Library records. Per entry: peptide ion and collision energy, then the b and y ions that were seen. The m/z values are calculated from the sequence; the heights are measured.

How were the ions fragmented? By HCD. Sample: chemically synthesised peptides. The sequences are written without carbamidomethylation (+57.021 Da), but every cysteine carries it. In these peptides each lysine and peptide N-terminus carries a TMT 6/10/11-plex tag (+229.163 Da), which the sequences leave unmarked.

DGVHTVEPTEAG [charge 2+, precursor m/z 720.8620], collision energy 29
1096.527   4 = y_11
967.505   100 = b_7
838.462   29 = b_6
739.394   17 = b_5
702.330   3 = y_7
683.346   44 = b_11(2+)
647.827   61 = b_10(2+)
638.346   19 = b_4
603.262   10 = y_6
583.306   16 = b_9(2+)
532.782   17 = b_8(2+)
501.287   11 = b_3
484.256   90 = b_7(2+)
474.219   78 = y_5
419.735   12 = b_6(2+)
377.167   4 = y_4
345.197   27 = b_1
276.119   5 = y_3
147.076   1 = y_2

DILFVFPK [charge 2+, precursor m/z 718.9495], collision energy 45
964.570   1 = b_6
866.534   1 = y_5
817.502   8 = b_5
718.434   28 = b_4
620.397   11 = y_3
571.365   45 = b_3
473.328   64 = y_2
458.281   44 = b_2
376.276   25 = y_1
345.197   100 = b_1

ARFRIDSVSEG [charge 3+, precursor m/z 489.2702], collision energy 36
695.886   3 = b_10(2+)
631.364   25 = b_9(2+)
587.848   28 = b_8(2+)
538.314   56 = b_7(2+)
494.798   100 = b_6(2+)
437.285   6 = b_5(2+)
380.743   9 = b_4(2+)
301.207   3 = b_1
292.114   4 = y_3
229.158   3 = b_2(2+)
205.082   4 = y_2

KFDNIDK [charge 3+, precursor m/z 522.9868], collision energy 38
1191.677   2 = b_6
980.525   5 = y_6
963.566   3 = b_4
849.523   3 = b_3
833.457   4 = y_5
718.430   24 = y_4
604.387   7 = y_3
596.342   29 = b_6(2+)
587.428   3 = b_1
538.829   8 = b_5(2+)
491.303   23 = y_2
482.287   26 = b_4(2+)
425.265   100 = b_3(2+)
376.276   52 = y_1
367.752   4 = b_2(2+)
294.218   9 = b_1(2+)

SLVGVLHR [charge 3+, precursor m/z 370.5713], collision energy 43
586.376   21 = b_4
581.352   13 = y_5
529.355   16 = b_3
524.330   3 = y_4
430.286   69 = b_2
425.262   24 = y_3
317.202   100 = b_1
312.178   25 = y_2
213.135   2 = y_3(2+)
175.119   49 = y_1
156.593   7 = y_2(2+)

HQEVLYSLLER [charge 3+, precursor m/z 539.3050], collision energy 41
1121.620   1 = y_9
999.546   1 = b_6
992.578   5 = y_8
893.509   27 = y_7
836.483   7 = b_5
780.425   51 = y_6
723.399   29 = b_4
625.343   22 = y_10(2+)
624.330   79 = b_3
617.362   52 = y_5
600.335   9 = b_8(2+)
530.330   15 = y_4
495.288   40 = b_2
418.745   1 = b_5(2+)
417.246   15 = y_3
367.229   80 = b_1
362.203   21 = b_4(2+)
312.669   100 = b_3(2+)
304.162   19 = y_2
248.147   57 = b_2(2+)
184.118   7 = b_1(2+)
175.119   47 = y_1

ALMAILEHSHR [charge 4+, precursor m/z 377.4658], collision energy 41
778.395   11 = y_6
665.311   15 = y_5
616.369   5 = b_4
545.332   19 = b_3
536.269   22 = y_4
414.291   75 = b_2
399.210   28 = y_3
389.701   3 = y_6(2+)
333.159   2 = y_5(2+)
312.178   9 = y_2
301.207   100 = b_1
268.638   14 = y_4(2+)
260.137   2 = y_6(3+)
175.119   31 = y_1

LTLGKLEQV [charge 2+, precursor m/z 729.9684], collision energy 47
1116.683   3 = y_8
1015.635   3 = y_7
902.551   7 = y_6
845.529   3 = y_5
614.407   29 = b_4
607.400   7 = b_7(2+)
557.386   29 = b_3
542.878   6 = b_6(2+)
486.336   15 = b_5(2+)
444.302   81 = b_2
343.254   100 = b_1
246.145   2 = y_2
118.086   2 = y_1

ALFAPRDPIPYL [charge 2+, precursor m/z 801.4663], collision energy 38
1301.725   15 = y_11
1210.715   17 = b_9
1188.641   21 = y_10
1097.630   2 = b_8
1041.573   12 = y_9
1000.578   9 = b_7
970.536   17 = y_8
885.551   3 = b_6
873.483   1 = y_7
735.919   13 = b_11(2+)
729.450   2 = b_5
654.387   20 = b_10(2+)
632.397   78 = b_4
605.861   41 = b_9(2+)
602.355   3 = y_5
561.360   49 = b_3
549.319   14 = b_8(2+)
505.302   2 = y_4
500.793   100 = b_7(2+)
443.279   17 = b_6(2+)
414.291   55 = b_2
392.218   78 = y_3
301.207   82 = b_1
295.165   39 = y_2

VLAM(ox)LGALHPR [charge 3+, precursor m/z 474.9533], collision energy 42
830.501   2 = b_6
763.457   11 = y_7
660.395   21 = b_4
650.373   42 = y_6
593.352   13 = y_5
522.315   14 = y_4
513.360   100 = b_3
442.323   41 = b_2
409.231   17 = y_3
329.239   22 = b_1
325.690   2 = y_6(2+)
272.172   36 = y_2
261.661   2 = y_4(2+)
205.119   8 = y_3(2+)
175.119   15 = y_1

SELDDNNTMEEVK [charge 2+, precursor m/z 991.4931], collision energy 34
1665.784   2 = y_12
1606.710   8 = b_12
1536.741   6 = y_11
1507.642   14 = b_11
1423.657   8 = y_10
1378.599   10 = b_10
1308.630   22 = y_9
1249.557   7 = b_9
1193.603   31 = y_8
1118.516   11 = b_8
1079.560   8 = y_7
1017.469   15 = b_7
965.518   14 = y_6
903.426   14 = b_6
864.470   16 = y_5
789.383   67 = b_5
733.429   20 = y_4
674.356   70 = b_4
604.387   35 = y_3
559.329   25 = b_3
475.344   52 = y_2
446.245   54 = b_2
376.276   100 = y_1
317.202   21 = b_1

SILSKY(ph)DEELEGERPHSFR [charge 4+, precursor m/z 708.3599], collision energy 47
1211.606   5 = b_16(2+)
985.496   6 = y_8
802.405   11 = b_9(2+)
743.358   16 = y_12(2+)
737.883   10 = b_8(2+)
734.346   9 = y_15(3+)
678.836   6 = y_11(2+)
673.362   26 = b_7(2+)
643.331   90 = y_5
630.402   21 = b_4
615.849   4 = b_6(2+)
614.315   15 = y_10(2+)
546.278   14 = y_4
543.370   47 = b_3
494.334   21 = b_5(2+)
493.252   33 = y_8(2+)
430.286   62 = b_2
409.219   26 = y_3
400.220   18 = y_6(2+)
322.187   15 = y_2
317.202   68 = b_1
273.643   6 = y_4(2+)
175.119   100 = y_1

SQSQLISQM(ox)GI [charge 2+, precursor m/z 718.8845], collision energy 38
1101.610   4 = b_8
973.552   15 = b_7
886.520   41 = b_6
773.435   100 = b_5
660.351   75 = b_4
551.249   3 = y_5
532.293   13 = b_3
464.217   2 = y_4
445.261   10 = b_2
336.159   30 = y_3
317.202   4 = b_1
189.123   5 = y_2

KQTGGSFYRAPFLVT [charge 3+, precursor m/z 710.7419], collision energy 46
1415.732   2 = y_13
1327.741   4 = b_8
1314.684   4 = y_12
1200.641   2 = y_10
1164.678   5 = b_7
1113.609   2 = y_9
1017.609   7 = b_6
966.541   3 = y_8
930.577   3 = b_5
900.004   5 = b_12(2+)
873.556   2 = b_4
826.470   2 = b_11(2+)
816.534   2 = b_3
803.477   3 = y_7
777.943   2 = b_10(2+)
742.425   9 = b_9(2+)
664.374   35 = b_8(2+)
587.428   17 = b_1
582.843   100 = b_7(2+)
576.339   4 = y_5
509.308   98 = b_6(2+)
465.792   25 = b_5(2+)
437.282   12 = b_4(2+)
408.771   16 = b_3(2+)
358.247   23 = b_2(2+)
294.218   39 = b_1(2+)
219.134   16 = y_2
120.066   23 = y_1